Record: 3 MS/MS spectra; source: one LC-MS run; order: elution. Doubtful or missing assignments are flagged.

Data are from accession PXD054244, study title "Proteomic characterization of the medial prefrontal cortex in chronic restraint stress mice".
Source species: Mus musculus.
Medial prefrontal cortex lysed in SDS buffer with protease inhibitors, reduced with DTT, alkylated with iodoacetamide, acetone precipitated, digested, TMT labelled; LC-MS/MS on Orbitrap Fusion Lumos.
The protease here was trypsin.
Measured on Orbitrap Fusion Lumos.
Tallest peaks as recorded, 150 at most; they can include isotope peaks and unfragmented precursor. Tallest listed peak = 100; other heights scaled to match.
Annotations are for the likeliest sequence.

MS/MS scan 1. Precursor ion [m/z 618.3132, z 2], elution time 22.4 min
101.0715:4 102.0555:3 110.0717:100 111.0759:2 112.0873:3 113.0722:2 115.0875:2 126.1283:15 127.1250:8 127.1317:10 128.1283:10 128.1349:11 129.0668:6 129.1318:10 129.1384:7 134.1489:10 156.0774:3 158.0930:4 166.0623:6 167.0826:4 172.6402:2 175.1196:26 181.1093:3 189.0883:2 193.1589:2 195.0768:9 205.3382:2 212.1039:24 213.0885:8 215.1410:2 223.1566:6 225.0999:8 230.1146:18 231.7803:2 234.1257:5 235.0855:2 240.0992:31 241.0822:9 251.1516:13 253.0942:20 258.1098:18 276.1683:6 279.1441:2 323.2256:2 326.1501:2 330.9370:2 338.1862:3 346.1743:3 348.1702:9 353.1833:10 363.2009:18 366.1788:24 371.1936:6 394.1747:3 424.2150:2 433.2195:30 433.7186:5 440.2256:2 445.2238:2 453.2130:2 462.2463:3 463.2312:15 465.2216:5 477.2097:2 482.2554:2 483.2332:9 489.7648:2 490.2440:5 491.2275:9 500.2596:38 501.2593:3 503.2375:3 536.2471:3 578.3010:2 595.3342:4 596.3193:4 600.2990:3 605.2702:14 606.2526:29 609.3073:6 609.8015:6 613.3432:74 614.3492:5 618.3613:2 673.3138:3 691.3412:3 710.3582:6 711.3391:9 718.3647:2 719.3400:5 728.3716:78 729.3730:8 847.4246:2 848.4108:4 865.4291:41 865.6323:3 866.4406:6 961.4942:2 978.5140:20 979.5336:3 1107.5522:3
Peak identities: y1 +R at 175.1196, y2 +T at 276.1683, y3 +S at 363.2009, y4 +H at 500.2596, y5 +I at 613.3432, y6 +D at 728.3716, y7 +H at 865.4291, y7++ at 433.2195, y8 +L at 978.5140, y8++ at 489.7648, y9 +E at 1107.5522, b2 +QE at 258.1098, b3 +L at 371.1936, y1-NH3 at 158.0930, y3-NH3 at 346.1743, y4-NH3 at 483.2332, y5-H2O at 595.3342, y5-NH3 at 596.3193, y6-H2O at 710.3582, y6-NH3 at 711.3391, y7-H2O at 847.4246, y7-NH3 at 848.4108, y7-H2O++ at 424.2150, y8-NH3 at 961.4942, b2-H2O at 240.0992, b2-NH3 at 241.0822, b3-H2O at 353.1833, b4-H2O at 490.2440, b4-NH3 at 491.2275, b5-H2O at 605.2702, b5-NH3 at 606.2526, b6-NH3 at 719.3400, a1 at 101.0715, a2 at 230.1146, precursor-H2O++ at 609.3073, precursor-NH3++ at 609.8015, int. ST at 189.0883, int. LH-CO at 223.1566, int. HS at 225.0999, int. LH at 251.1516, int. HD at 253.0942, int. HST at 326.1501, int. IHS at 338.1862, int. LHD at 366.1788, int. DIHS at 453.2130, int. HDIH at 503.2375, Imm-E at 102.0555, Imm-H at 110.0717, Imm-R-NH3 at 112.0873, Imm-H iso1 at 111.0759, y7++ iso1 at 433.7186, y4 iso1 at 501.2593, y5 iso1 at 614.3492, y6 iso1 at 729.3730
Assignment: QELHDIHSTR
Chance of being right: 0.99

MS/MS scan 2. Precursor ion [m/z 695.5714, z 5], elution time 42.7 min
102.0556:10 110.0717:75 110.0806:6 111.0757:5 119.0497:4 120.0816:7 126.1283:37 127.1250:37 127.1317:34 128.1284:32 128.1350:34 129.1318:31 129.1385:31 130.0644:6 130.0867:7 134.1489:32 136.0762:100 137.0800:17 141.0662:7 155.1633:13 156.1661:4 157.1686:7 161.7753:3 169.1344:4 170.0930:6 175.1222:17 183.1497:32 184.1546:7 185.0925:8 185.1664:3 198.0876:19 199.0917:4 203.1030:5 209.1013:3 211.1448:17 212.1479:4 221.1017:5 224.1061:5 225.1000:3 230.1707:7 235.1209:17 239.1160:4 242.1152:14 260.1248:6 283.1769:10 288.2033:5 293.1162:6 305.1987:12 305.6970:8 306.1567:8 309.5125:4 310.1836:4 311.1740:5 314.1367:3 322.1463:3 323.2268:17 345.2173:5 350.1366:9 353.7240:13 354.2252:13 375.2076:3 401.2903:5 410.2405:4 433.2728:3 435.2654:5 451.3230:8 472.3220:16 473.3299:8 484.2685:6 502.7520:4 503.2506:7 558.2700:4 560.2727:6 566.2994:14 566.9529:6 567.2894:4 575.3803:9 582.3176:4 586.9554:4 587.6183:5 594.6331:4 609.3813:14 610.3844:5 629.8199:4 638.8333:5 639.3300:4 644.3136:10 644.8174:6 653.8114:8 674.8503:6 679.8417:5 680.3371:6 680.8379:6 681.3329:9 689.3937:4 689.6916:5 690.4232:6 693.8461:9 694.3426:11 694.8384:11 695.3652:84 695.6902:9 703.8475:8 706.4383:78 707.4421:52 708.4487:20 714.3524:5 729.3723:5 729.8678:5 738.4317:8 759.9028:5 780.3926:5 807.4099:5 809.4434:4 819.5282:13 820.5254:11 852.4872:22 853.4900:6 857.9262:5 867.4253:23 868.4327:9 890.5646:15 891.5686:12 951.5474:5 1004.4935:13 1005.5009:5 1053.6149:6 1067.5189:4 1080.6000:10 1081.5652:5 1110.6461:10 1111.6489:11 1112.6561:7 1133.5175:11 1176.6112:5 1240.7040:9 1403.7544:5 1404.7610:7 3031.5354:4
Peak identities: y1 +R at 175.1222, y2 +L at 288.2033, y3 +L at 401.2903, y4 +A at 472.3220, y5 +H at 609.3813, y5++ at 305.1987, y6 +P at 706.4383, y6++ at 353.7240, y18+++ at 689.6916, b8 at 951.5474, y19-H2O++ at 1081.5652, b11-H2O++ at 638.8333, int. PHA at 306.1567, Imm-E at 102.0556, Imm-H at 110.0717, Imm-F at 120.0816, Imm-Y at 136.0762, Imm-H iso1 at 111.0757, Imm-Y iso1 at 137.0800, y5++ iso1 at 305.6970, y4 iso1 at 473.3299, y5 iso1 at 610.3844, b11-H2O++ iso1 at 639.3300, y6 iso1 at 707.4421, y6 iso2 at 708.4487
Assignment: GN(+0.98)KKLVYFIDDLNMPEVDLYGTIQPHALLR
Chance of being right: 0.35
Alternatives: GNKKLVYFIDDLN(+0.98)MPEVDLYGTIQPHALLR - 0.10

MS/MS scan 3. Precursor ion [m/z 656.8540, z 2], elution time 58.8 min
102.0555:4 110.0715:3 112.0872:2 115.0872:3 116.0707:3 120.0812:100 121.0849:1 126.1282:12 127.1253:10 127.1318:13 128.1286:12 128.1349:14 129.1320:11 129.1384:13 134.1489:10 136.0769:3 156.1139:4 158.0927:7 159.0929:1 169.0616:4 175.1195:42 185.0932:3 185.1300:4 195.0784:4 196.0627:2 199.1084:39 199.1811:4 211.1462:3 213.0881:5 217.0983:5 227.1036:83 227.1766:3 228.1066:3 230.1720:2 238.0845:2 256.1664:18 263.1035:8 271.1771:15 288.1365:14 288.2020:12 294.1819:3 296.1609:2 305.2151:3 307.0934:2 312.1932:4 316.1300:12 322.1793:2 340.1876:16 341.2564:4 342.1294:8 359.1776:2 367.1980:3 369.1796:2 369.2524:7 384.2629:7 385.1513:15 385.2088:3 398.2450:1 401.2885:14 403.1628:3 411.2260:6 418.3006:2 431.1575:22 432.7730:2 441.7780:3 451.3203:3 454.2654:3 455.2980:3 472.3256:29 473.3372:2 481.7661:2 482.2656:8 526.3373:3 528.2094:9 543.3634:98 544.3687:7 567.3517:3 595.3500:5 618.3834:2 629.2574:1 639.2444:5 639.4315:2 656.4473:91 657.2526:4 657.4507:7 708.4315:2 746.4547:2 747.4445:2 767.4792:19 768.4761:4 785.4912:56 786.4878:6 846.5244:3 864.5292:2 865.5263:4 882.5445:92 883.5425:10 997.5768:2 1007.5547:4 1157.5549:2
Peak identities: y1 +R at 175.1195, y2 +I at 288.2020, y3 +L at 401.2885, y4 +A at 472.3256, y5 +A at 543.3634, y7 +EI at 785.4912, y8 +P at 882.5445, y8++ at 441.7780, y9 +D at 997.5768, b2 +Q(-17.03)G at 169.0616, b3 +F at 316.1300, b4 +D at 431.1575, b5 +P at 528.2094, y1-NH3 at 158.0927, y2-NH3 at 271.1771, y3-NH3 at 384.2629, y4-NH3 at 455.2980, y5-NH3 at 526.3373, y7-H2O at 767.4792, y8-H2O at 864.5292, y8-H2O++ at 432.7730, b6-H2O at 639.2444, a3 at 288.1365, a4 at 403.1628, int. DP-CO at 185.0932, int. IA at 185.1300, int. PE-CO at 199.1084, int. LI-CO at 199.1811, int. DP at 213.0881, int. PE at 227.1036, int. LI at 227.1766, int. IAA at 256.1664, int. FD at 263.1035, int. PEI-H2O at 322.1793, int. PEI at 340.1876, int. DPE at 342.1294, int. IAAL at 369.2524, int. EIAA at 385.2088, int. PEIA at 411.2260, int. PEIAA at 482.2656, int. PEIAAL at 595.3500, Imm-E at 102.0555, Imm-R-NH3 at 112.0872, Imm-F at 120.0812, Imm-F iso1 at 121.0849, int. PE iso1 at 228.1066, y5 iso1 at 544.3687, y7-H2O iso1 at 768.4761, y7 iso1 at 786.4878, y8 iso1 at 883.5425
Assignment: Q(-17.03)GFDPEIAALIR
Chance of being right: 0.70